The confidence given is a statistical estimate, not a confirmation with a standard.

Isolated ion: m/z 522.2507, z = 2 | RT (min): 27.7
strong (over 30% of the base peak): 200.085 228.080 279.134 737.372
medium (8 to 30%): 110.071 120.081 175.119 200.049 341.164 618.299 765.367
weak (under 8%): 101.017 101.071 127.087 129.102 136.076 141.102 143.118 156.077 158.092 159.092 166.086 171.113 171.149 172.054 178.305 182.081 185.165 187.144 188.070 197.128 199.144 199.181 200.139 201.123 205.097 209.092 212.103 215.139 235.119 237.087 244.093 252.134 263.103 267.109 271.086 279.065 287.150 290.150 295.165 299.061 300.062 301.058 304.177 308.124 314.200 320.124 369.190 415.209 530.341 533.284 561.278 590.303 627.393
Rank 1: FRQEGFPY (prob. 98%)
Mods: none | Molecular formula: C50H66N12O13 | Calculated mass: 1042.4872 Da | Explained intensity: 34% | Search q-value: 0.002 | Neutral mass: 1042.487 Da | Peptide ends: one end was not made by the enzyme
Fragment assignments:
mz,ion
182.081,y1
279.134,y2
304.177,b2
561.278,b4
618.299,b5
765.367,b6
287.150,b2-NH3
415.209,b3-NH3
533.284,a4
590.303,a5
737.372,a6
101.071,imm. Q
120.081,imm. F
136.076,imm. Y

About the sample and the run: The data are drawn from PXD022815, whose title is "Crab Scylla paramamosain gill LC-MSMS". The material is from Scylla paramamosain. enzyme=trypsin. Instrument: Orbitrap Fusion Lumos (fragmentation by HCD).